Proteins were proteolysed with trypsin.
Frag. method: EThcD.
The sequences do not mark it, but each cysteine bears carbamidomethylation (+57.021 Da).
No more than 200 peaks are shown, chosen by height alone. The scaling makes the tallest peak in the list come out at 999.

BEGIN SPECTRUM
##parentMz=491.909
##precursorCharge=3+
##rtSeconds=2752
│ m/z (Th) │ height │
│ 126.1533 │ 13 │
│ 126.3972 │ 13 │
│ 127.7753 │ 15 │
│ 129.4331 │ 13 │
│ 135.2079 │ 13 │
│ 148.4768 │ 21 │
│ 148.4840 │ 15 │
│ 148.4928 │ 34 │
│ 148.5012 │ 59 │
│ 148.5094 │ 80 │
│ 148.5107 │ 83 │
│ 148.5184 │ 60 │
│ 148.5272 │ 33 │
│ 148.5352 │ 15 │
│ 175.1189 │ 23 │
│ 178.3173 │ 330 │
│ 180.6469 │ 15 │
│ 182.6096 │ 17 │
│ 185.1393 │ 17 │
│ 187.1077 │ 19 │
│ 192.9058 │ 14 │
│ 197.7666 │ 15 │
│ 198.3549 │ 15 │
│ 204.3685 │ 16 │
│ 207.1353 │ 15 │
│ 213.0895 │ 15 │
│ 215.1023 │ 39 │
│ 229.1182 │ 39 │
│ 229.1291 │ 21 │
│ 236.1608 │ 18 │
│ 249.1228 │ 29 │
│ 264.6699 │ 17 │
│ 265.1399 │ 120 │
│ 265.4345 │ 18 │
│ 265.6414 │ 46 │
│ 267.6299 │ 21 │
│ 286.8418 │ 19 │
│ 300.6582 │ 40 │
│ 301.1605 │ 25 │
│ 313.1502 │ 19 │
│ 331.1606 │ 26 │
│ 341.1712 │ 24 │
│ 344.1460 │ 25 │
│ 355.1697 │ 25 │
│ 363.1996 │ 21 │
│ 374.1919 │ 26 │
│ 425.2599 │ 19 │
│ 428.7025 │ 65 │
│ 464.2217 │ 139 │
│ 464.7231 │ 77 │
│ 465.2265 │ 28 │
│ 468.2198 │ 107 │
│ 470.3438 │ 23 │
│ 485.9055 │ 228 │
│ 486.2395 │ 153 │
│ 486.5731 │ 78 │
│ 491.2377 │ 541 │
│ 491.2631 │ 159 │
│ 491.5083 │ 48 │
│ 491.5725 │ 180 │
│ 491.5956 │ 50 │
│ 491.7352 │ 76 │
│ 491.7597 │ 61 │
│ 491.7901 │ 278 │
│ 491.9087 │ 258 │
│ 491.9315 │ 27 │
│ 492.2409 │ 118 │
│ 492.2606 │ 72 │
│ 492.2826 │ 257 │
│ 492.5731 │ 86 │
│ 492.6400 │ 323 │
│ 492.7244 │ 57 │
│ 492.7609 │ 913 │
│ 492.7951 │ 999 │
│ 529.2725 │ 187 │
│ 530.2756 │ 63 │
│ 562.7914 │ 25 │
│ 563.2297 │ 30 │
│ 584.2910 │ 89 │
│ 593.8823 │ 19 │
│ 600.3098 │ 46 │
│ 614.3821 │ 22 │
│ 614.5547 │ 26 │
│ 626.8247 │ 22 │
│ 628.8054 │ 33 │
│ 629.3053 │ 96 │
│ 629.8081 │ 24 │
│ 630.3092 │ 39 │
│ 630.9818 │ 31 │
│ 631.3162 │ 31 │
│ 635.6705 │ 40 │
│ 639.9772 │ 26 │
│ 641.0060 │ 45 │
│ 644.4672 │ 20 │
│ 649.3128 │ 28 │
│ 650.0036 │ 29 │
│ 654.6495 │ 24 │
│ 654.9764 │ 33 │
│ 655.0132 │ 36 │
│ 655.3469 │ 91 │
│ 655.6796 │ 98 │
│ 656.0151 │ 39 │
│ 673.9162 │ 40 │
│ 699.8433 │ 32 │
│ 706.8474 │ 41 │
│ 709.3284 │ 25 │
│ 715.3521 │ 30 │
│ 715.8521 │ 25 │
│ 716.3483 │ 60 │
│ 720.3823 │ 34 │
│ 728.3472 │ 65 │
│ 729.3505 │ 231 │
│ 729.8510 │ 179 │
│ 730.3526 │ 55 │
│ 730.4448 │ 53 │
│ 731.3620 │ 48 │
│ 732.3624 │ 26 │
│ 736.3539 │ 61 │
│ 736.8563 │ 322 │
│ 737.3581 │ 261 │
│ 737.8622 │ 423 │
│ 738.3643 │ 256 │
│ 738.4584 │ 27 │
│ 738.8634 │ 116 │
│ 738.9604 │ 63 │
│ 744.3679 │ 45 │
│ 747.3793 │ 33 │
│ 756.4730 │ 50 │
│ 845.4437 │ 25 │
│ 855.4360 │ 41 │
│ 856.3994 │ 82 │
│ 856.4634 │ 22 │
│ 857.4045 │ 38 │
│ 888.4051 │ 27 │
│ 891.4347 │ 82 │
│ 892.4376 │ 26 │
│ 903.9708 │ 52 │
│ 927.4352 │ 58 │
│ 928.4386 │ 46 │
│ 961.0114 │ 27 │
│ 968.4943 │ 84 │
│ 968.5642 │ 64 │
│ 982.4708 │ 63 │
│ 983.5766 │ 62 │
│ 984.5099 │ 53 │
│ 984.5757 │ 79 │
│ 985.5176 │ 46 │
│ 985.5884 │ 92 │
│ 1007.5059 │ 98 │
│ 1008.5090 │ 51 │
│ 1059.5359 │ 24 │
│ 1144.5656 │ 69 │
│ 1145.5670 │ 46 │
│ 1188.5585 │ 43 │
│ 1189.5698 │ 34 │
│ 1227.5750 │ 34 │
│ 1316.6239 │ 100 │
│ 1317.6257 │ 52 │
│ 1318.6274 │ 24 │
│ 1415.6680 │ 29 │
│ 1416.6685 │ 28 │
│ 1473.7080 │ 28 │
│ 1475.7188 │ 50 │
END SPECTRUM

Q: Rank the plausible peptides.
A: EPSHYIFAPEQR
Est. probability: 99%

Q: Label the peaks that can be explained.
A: 175.1189 is y1+, 265.1399 is y4++, 265.6414 is y4++ 13C, 300.6582 is y5++, 301.1605 is y5++ 13C, 331.1606 is c3+, 355.1697 is b6-H2O++, 374.1919 is y6++, 428.7025 is b7-H2O++, 464.2217 is b8-H2O++, 464.7231 is b8-H2O++ 13C, 465.2265 is b8-H2O++ 13C2, 468.2198 is c4+, 485.9055 is parent-H2O+++, 486.2395 is parent-H2O+++ 13C, 486.5731 is parent-H2O+++ 13C2, 491.9087 is parent+++, 492.2409 is parent+++ 13C, 492.5731 is parent+++ 13C2, 529.2725 is y4+, 530.2756 is y4+ 13C, 584.2910 is z5+, 600.3098 is y5+, 732.3624 is z6+H+, 737.3581 is parent++, 737.8622 is parent++ 13C, 738.3643 is parent++ 13C2, 738.8634 is parent++ 13C3, 744.3679 is c6+, 747.3793 is y6+, 856.3994 is b7-H2O+, 857.4045 is b7-H2O+ 13C, 891.4347 is c7+, 892.4376 is c7+ 13C, 927.4352 is b8-H2O+, 928.4386 is b8-H2O+ 13C, 1007.5059 is z8+, 1008.5090 is z8+H+, 1144.5656 is z9+, 1145.5670 is z9+H+, 1188.5585 is c10+, 1189.5698 is c10+ 13C, 1316.6239 is c11+, 1317.6257 is c11+ 13C, 1318.6274 is c11+ 13C2, 1473.7080 is parent+

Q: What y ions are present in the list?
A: y1, y4, y5 and y6.